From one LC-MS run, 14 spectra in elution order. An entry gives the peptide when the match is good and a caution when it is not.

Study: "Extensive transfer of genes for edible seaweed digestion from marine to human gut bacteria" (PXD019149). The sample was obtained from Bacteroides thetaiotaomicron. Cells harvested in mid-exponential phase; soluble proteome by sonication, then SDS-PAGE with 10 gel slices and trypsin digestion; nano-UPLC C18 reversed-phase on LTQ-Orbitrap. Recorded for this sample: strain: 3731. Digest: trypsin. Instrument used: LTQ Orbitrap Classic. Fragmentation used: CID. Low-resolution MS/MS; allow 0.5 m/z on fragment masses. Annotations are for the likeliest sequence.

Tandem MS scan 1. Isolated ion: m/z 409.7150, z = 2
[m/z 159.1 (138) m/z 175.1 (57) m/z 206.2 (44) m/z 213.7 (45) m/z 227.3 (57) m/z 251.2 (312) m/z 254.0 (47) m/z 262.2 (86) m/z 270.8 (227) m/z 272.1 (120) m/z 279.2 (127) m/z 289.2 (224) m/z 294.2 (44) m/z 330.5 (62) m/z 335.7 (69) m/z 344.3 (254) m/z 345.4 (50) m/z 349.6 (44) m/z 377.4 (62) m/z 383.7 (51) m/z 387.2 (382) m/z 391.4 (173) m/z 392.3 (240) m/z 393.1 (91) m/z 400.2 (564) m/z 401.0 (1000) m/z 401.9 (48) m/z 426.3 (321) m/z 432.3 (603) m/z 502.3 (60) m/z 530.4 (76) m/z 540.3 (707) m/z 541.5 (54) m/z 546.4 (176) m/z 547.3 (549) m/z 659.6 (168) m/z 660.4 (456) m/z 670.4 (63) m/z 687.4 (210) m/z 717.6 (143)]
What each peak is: 432.3 = y4+; 547.3 = y5+; 660.4 = y6+; 717.6 = y7+; 159.1 = b2+; 272.1 = b3+; 387.2 = b4+; 530.4 = y5-NH3+; 401.0 = precursor-H2O++
Peptide call: TGIN(+0.98)PSTK
How sure: confident
Alternatives: n/a
Backbone bonds with an ion: 4 of 7

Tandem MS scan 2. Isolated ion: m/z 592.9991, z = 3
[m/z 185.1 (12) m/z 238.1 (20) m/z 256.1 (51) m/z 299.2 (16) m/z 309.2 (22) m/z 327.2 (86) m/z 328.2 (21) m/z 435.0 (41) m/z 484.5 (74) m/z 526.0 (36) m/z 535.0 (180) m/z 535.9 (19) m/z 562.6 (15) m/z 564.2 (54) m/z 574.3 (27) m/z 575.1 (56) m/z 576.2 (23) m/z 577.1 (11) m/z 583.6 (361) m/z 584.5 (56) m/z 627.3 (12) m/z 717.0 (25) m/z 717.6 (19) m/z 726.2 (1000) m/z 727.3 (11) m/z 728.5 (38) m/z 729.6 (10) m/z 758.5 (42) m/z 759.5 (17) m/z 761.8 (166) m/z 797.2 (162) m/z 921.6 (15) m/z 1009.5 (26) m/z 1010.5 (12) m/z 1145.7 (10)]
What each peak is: 728.5 = y8+; 726.2 = y15++; 484.5 = y15+++; 761.8 = y16++; 797.2 = y17++; 564.2 = y18+++; 185.1 = b2+; 256.1 = b3+; 327.2 = b4+; 921.6 = b10+; 574.3 = b12++; 717.0 = y15-H2O++; 238.1 = b3-H2O+; 309.2 = b4-H2O+; 729.6 = y8+ 13C
Peptide call: SPAAPTTPVVKPAAPSTGK
How sure: fairly confident
Alternatives: n/a
Backbone bonds with an ion: 7 of 18

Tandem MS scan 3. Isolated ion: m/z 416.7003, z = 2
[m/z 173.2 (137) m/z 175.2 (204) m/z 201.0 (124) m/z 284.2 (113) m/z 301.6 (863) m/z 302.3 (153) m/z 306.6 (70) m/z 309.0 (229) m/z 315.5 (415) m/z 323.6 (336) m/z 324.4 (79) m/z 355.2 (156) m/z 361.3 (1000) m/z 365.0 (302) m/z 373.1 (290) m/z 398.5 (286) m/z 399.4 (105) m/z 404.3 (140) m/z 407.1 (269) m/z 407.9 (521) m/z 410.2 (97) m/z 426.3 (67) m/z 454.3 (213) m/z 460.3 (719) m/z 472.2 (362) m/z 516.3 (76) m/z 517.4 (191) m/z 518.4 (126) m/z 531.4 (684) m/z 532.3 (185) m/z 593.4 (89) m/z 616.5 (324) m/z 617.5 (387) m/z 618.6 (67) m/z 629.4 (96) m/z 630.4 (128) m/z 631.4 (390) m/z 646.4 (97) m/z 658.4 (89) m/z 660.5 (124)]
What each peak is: 175.2 = y1+; 361.3 = y2+; 460.3 = y3+; 531.4 = y4+; 660.5 = y5+; 173.2 = b2+; 302.3 = b3+; 373.1 = b4+; 472.2 = b5+; 658.4 = b6+; 284.2 = b3-H2O+; 355.2 = b4-H2O+; 454.3 = b5-H2O+; 407.9 = precursor-H2O++; 532.3 = y4+ 13C
Peptide call: N(+0.98)GEAVWR
How sure: confident
Alternatives: n/a
Backbone bonds with an ion: 5 of 6

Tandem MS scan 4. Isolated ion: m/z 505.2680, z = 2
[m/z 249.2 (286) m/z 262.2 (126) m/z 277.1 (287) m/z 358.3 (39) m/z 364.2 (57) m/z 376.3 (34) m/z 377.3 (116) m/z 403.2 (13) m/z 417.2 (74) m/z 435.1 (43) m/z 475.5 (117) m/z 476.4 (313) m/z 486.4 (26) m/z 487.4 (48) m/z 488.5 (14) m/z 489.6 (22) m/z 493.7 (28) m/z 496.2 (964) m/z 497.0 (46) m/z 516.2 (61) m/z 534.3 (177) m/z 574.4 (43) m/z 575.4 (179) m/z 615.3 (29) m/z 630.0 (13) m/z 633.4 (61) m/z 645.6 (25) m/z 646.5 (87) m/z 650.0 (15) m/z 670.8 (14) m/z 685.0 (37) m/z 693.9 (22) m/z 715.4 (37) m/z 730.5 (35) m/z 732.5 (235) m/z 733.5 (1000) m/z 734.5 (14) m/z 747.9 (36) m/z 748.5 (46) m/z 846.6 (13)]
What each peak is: 262.2 = y2+; 377.3 = y3+; 476.4 = y4+; 575.4 = y5+; 646.5 = y6+; 733.5 = y7+; 277.1 = b2+; 364.2 = b3+; 435.1 = b4+; 534.3 = b5+; 633.4 = b6+; 748.5 = b7+; 715.4 = y7-H2O+; 417.2 = b4-H2O+; 516.2 = b5-H2O+; 730.5 = b7-H2O+; 249.2 = a2+; 496.2 = precursor-H2O++; 734.5 = y7+ 13C
Peptide call: YLSAVVN(+0.98)SR
How sure: confident
Alternatives: n/a
Backbone bonds with an ion: 6 of 8 | From protein: AraC family transcriptional regulator (BatF92_31980, A0A0P0F2J8)

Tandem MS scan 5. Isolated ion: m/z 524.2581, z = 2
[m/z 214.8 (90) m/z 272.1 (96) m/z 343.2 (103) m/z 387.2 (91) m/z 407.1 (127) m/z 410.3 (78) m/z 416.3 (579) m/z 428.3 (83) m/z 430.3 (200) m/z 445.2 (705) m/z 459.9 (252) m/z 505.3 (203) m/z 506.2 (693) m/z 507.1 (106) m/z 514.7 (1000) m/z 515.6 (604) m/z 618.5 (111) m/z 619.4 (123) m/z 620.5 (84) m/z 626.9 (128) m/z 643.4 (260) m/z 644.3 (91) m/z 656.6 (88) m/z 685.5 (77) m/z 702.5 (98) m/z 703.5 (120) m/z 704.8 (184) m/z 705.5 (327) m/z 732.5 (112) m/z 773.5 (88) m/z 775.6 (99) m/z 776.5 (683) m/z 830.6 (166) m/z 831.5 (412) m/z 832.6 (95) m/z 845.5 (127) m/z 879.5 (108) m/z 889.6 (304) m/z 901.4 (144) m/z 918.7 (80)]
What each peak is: 705.5 = y5+; 776.5 = y6+; 889.6 = y7+; 445.2 = y7++; 272.1 = b3+; 343.2 = b4+; 773.5 = b7+; 901.4 = b8+
Peptide call: SAIAN(+0.98)WEQK
How sure: fairly confident
Alternatives: SAIANWEQ(+0.98)K (doubtful)
Too few site-determining ions to place the modification firmly.
Backbone bonds with an ion: 5 of 8 | From protein: Large ribosomal subunit protein uL22 (rplV, Q8A481)

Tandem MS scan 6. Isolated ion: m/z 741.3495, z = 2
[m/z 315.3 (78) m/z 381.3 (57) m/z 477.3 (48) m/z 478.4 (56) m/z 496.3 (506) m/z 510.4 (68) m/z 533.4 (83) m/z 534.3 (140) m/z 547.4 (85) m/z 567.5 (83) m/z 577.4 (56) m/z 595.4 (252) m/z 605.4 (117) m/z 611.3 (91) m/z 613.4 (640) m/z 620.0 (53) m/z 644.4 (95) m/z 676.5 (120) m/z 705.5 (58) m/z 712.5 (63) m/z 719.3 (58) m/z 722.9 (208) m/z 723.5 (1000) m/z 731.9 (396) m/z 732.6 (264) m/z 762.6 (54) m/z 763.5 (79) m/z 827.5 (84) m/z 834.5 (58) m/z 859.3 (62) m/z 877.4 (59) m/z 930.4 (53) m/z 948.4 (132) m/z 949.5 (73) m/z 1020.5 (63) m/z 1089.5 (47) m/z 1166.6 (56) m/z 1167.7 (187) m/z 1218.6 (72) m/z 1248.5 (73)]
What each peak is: 477.3 = y4+; 534.3 = y5+; 605.4 = y6+; 676.5 = y7+; 763.5 = y8+; 834.5 = y9+; 1020.5 = y11+; 1167.7 = y12+; 315.3 = b3+; 533.4 = b5+; 719.3 = b7+; 877.4 = b9+; 948.4 = b10+; 1248.5 = b13+; 859.3 = b9-H2O+; 930.4 = b10-H2O+; 731.9 = precursor-H2O++
Peptide call: NSIFADASAAGN(+0.98)QSK
How sure: leaning
Alternatives: NSIFADASAAGNQ(+0.98)SK (doubtful)
Too few site-determining ions to place the modification firmly.
From protein: Sec translocon accessory complex subunit YajC (yajC, A0A0P0FGI8)

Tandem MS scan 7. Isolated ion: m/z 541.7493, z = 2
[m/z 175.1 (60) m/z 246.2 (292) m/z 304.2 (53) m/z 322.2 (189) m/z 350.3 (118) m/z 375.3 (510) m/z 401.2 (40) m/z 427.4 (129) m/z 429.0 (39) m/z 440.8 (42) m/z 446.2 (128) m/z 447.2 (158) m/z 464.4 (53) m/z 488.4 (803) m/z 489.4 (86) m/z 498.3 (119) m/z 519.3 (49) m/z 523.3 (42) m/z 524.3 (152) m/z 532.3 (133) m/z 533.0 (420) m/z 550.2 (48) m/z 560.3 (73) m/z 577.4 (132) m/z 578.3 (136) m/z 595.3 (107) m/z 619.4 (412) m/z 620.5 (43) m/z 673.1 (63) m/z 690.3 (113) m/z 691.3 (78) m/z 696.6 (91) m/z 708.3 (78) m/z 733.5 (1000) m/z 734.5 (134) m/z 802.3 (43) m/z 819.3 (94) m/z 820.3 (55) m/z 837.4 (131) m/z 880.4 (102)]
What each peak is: 246.2 = y2+; 375.3 = y3+; 488.4 = y4+; 619.4 = y5+; 733.5 = y6+; 880.4 = y7+; 440.8 = y7++; 498.3 = y8++; 350.3 = b3+; 464.4 = b4+; 595.3 = b5+; 708.3 = b6+; 837.4 = b7+; 446.2 = b4-H2O+; 447.2 = b4-NH3+; 577.4 = b5-H2O+; 578.3 = b5-NH3+; 690.3 = b6-H2O+; 819.3 = b7-H2O+; 322.2 = a3+; 533.0 = precursor-H2O++; 489.4 = y4+ 13C; 620.5 = y5+ 13C; 734.5 = y6+ 13C
Peptide call: SN(+0.98)FNMLEAR
How sure: confident
Alternatives: n/a
Backbone bonds with an ion: 7 of 8

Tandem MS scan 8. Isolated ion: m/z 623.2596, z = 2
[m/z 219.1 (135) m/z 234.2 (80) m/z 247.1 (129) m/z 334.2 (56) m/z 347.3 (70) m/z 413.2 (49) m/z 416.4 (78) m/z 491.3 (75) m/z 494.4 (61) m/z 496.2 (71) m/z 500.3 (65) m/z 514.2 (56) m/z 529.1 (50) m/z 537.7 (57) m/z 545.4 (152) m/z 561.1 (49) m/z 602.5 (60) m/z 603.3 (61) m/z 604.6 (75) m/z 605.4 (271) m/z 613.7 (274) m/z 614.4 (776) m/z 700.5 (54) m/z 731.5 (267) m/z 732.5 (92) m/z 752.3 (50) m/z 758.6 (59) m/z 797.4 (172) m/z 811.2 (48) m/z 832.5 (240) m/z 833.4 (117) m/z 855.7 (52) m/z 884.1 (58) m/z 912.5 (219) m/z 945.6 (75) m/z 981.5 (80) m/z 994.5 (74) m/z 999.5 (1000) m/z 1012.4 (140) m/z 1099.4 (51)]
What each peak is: 234.2 = y2+; 347.3 = y3+; 494.4 = y4+; 797.4 = y7+; 912.5 = y8+; 999.5 = y9+; 500.3 = y9++; 247.1 = b2+; 334.2 = b3+; 752.3 = b7+; 1012.4 = b9+; 1099.4 = b10+; 981.5 = y9-H2O+; 491.3 = y9-H2O++; 603.3 = b6-H2O+; 994.5 = b9-H2O+; 219.1 = a2+; 614.4 = precursor-H2O++
Peptide call: DMSN(+0.98)GDMFLSK
How sure: confident
Alternatives: n/a
Backbone bonds with an ion: 7 of 10 | From protein: Large ribosomal subunit protein bL31B (rpmE2, Q8A733)

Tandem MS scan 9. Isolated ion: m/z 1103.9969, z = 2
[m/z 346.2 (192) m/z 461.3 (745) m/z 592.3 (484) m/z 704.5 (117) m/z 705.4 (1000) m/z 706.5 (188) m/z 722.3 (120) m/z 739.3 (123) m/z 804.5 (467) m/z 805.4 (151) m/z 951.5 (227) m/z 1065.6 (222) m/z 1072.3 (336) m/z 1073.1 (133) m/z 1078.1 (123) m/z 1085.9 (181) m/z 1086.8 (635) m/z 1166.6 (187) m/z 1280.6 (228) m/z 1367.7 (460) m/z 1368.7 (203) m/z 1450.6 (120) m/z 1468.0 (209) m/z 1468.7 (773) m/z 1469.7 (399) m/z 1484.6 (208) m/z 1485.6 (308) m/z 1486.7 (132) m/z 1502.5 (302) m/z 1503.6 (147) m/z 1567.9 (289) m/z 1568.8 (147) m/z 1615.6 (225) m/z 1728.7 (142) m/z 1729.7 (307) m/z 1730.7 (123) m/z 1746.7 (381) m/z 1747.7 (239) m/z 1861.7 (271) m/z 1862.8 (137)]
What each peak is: 346.2 = y3+; 461.3 = y4+; 592.3 = y5+; 705.4 = y6+; 804.5 = y7+; 951.5 = y8+; 1065.6 = y9+; 1166.6 = y10+; 1280.6 = y11+; 1367.7 = y12+; 1468.7 = y13+; 1567.9 = y14+; 739.3 = b7+; 1502.5 = b14+; 1615.6 = b15+; 1746.7 = b16+; 1861.7 = b17+; 1450.6 = y13-H2O+; 722.3 = b7-NH3+; 1484.6 = b14-H2O+; 1728.7 = b16-H2O+; 706.5 = y6+ 13C; 805.4 = y7+ 13C; 1368.7 = y12+ 13C; 1469.7 = y13+ 13C; 1503.6 = b14+ 13C; 1568.8 = y14+ 13C; 1747.7 = b16+ 13C; 1862.8 = b17+ 13C
Peptide call: NGM(+15.99)SSFVTSNTNFVLMN(+0.98)GNR
How sure: fairly confident
Alternatives: NGM(+15.99)SSFVTSNTNFVLMNGN(+0.98)R (doubtful)
Too few site-determining ions to place the modification firmly.
Backbone bonds with an ion: 12 of 19 | From protein: DUF4251 domain-containing protein (BatF92_14120, A0A0P0FC02)

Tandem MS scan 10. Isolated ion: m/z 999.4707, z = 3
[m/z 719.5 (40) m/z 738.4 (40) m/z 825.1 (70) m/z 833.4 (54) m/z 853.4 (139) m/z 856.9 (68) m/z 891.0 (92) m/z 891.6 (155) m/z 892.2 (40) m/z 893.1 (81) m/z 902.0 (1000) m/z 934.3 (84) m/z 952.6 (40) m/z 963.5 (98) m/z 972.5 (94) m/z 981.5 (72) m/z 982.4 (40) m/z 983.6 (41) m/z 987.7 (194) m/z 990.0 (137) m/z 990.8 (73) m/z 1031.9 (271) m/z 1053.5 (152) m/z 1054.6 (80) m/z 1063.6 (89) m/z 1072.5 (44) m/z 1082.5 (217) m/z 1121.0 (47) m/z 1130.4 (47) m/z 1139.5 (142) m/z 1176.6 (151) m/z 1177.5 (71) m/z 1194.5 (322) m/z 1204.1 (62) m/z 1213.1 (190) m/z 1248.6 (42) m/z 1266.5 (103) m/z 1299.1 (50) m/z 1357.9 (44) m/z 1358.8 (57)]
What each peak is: 738.4 = y7+; 853.4 = y8+; 952.6 = y9+; 1053.5 = y10+; 1266.5 = y13+; 825.1 = y17++; 902.0 = y19++; 983.6 = y20++; 1031.9 = y21++; 1082.5 = y22++; 1139.5 = y23++; 1213.1 = y24++; 1299.1 = y26++; 719.5 = b7+; 833.4 = b8+; 1194.5 = b11+; 972.5 = b20++; 1072.5 = b22++; 893.1 = y19-H2O++; 1176.6 = b11-H2O+; 856.9 = b17-H2O++; 963.5 = b20-H2O++; 1063.6 = b22-H2O++; 1121.0 = b23-H2O++; 934.3 = b9+ or y9-H2O+; 1054.6 = y10+ 13C
Peptide call: ATVQTAFNTPYPGPN(+0.98)GIGGVTVDGNSSDMK
How sure: leaning
Alternatives: n/a

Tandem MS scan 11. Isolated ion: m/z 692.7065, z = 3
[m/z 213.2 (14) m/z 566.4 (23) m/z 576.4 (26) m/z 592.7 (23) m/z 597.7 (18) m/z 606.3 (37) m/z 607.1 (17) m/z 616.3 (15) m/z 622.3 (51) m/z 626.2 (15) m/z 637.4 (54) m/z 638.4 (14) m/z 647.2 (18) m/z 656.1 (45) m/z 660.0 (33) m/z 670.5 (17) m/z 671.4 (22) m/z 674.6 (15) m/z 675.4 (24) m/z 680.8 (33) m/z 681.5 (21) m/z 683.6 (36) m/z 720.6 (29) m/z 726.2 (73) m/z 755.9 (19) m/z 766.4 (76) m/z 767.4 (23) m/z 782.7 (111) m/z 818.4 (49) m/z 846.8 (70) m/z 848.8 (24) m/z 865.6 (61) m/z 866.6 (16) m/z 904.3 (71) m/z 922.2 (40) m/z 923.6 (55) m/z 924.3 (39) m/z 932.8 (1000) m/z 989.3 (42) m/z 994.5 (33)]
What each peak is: 566.4 = y5+; 637.4 = y6+; 766.4 = y7+; 865.6 = y8+; 994.5 = y9+; 675.4 = y12++; 726.2 = y13++; 782.7 = y14++; 846.8 = y16++; 904.3 = y17++; 932.8 = y18++; 989.3 = y19++; 213.2 = b2+; 606.3 = b12++; 656.1 = b13++; 720.6 = b14++; 922.2 = b18++; 638.4 = y6+ 13C; 767.4 = y7+ 13C; 866.6 = y8+ 13C
Peptide call: VLGN(+0.98)GALTNKLEVEANAFSK
How sure: fairly confident
Alternatives: VLGNGALTN(+0.98)KLEVEANAFSK (doubtful)
Too few site-determining ions to place the modification firmly.
Backbone bonds with an ion: 13 of 19 | From protein: Large ribosomal subunit protein uL15 (rplO, Q8A495)

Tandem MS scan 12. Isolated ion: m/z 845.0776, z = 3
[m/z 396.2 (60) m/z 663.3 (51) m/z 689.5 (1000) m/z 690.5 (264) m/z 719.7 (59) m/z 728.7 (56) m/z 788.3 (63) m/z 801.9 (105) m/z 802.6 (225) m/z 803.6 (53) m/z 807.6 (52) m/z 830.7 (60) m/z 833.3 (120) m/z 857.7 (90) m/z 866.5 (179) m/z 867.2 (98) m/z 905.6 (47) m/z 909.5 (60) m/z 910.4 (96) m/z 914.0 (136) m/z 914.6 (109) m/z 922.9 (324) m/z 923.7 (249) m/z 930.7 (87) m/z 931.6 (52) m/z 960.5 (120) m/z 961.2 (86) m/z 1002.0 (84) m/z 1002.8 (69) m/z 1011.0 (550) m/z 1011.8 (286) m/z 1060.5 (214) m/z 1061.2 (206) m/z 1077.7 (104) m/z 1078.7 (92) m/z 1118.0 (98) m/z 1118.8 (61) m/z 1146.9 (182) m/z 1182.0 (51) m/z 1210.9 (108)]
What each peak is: 689.5 = y7+; 802.6 = y8+; 910.4 = y16++; 960.5 = y17++; 1011.0 = y18++; 1118.0 = y20++; 1146.9 = y21++; 1182.0 = y22++; 1210.9 = y23++; 807.6 = y23+++; 830.7 = b9+; 663.3 = b13++; 728.7 = b14++; 866.5 = b16++; 922.9 = b17++; 396.2 = b5-H2O+; 857.7 = b16-H2O++; 914.0 = b17-H2O++; 1060.5 = y19++ or y10-H2O+; 690.5 = y7+ 13C; 803.6 = y8+ 13C
Peptide call: IGAGDVTTDQQHTMFQ(+0.98)LPFGAAAR
How sure: tentative
Alternatives: IGAGDVTTDQQ(+0.98)HTMFQLPFGAAAR (doubtful); IGAGDVTTDQ(+0.98)QHTMFQLPFGAAAR (doubtful)
Too few site-determining ions to place the modification firmly.
From protein: Porin family protein (DW011_12395, A0A0P0FET4)

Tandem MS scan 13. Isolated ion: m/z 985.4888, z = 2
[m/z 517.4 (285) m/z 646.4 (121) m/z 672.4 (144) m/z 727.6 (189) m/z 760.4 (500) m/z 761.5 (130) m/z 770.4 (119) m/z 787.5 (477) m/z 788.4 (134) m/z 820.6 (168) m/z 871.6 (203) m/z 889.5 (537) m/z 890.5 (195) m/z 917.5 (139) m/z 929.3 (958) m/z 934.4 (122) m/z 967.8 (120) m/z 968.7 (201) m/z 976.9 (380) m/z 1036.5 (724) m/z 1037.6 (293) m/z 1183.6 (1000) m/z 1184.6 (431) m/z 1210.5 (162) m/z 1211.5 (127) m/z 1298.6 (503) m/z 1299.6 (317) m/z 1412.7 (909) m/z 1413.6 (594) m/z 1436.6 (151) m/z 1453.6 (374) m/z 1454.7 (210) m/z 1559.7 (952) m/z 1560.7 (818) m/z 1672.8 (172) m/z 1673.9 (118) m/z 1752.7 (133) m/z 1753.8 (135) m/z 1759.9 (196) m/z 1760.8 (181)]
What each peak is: 517.4 = y4+; 646.4 = y5+; 760.4 = y6+; 889.5 = y7+; 1036.5 = y8+; 1183.6 = y9+; 1298.6 = y10+; 1412.7 = y11+; 1559.7 = y12+; 1672.8 = y13+; 1759.9 = y14+; 929.3 = y15++; 672.4 = b6+; 787.5 = b7+; 934.4 = b8+; 1210.5 = b10+; 1453.6 = b12+; 770.4 = b7-NH3+; 917.5 = b8-NH3+; 1436.6 = b12-NH3+; 871.6 = y14-H2O++ or y7-H2O+; 976.9 = precursor-H2O++; 761.5 = y6+ 13C; 788.4 = b7+ 13C; 890.5 = y7+ 13C; 1037.6 = y8+ 13C; 1184.6 = y9+ 13C; 1211.5 = b10+ 13C; 1299.6 = y10+ 13C; 1413.6 = y11+ 13C; 1454.7 = b12+ 13C; 1560.7 = y12+ 13C; 1673.9 = y13+ 13C; 1760.8 = y14+ 13C
Peptide call: LPSIFNDFFENEWLAK
How sure: confident
Alternatives: n/a
Backbone bonds with an ion: 12 of 15 | From protein: Hsp20/alpha crystallin family protein (DW011_06320, A0A0P0FDI3)

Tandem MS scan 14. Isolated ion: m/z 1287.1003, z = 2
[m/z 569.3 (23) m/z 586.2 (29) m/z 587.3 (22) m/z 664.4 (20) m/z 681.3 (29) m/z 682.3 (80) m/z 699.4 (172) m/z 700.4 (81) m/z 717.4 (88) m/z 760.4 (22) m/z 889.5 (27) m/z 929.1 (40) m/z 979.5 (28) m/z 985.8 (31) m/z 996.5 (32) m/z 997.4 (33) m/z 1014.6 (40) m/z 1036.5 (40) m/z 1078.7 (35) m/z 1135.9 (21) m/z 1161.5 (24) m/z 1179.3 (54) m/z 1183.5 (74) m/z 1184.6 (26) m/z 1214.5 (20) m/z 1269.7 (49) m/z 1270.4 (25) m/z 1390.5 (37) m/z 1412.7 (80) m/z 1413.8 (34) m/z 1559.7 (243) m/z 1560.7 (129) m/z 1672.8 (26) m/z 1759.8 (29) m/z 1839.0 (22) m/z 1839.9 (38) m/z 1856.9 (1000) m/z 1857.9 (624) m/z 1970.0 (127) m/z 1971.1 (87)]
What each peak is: 760.4 = y6+; 889.5 = y7+; 1036.5 = y8+; 1183.5 = y9+; 1412.7 = y11+; 1559.7 = y12+; 1672.8 = y13+; 1759.8 = y14+; 1856.9 = y15+; 929.1 = y15++; 1970.0 = y16+; 1078.7 = y17++; 1179.3 = y19++; 717.4 = b6+; 1014.6 = b9+; 1161.5 = b10+; 1390.5 = b12+; 1839.0 = y15-H2O+; 1839.9 = y15-NH3+; 586.2 = b5-H2O+; 699.4 = b6-H2O+; 996.5 = b9-H2O+; 997.4 = b9-NH3+; 1184.6 = y9+ 13C; 1413.8 = y11+ 13C; 1560.7 = y12+ 13C; 1857.9 = y15+ 13C; 1971.1 = y16+ 13C
Peptide call: TN(+0.98)SNWLPSIFNDFFENEWLAK
How sure: tentative
Alternatives: TNSN(+0.98)WLPSIFNDFFENEWLAK (tentative)
Too few site-determining ions to place the modification firmly.
From protein: Hsp20/alpha crystallin family protein (DW011_06320, A0A0P0FDI3)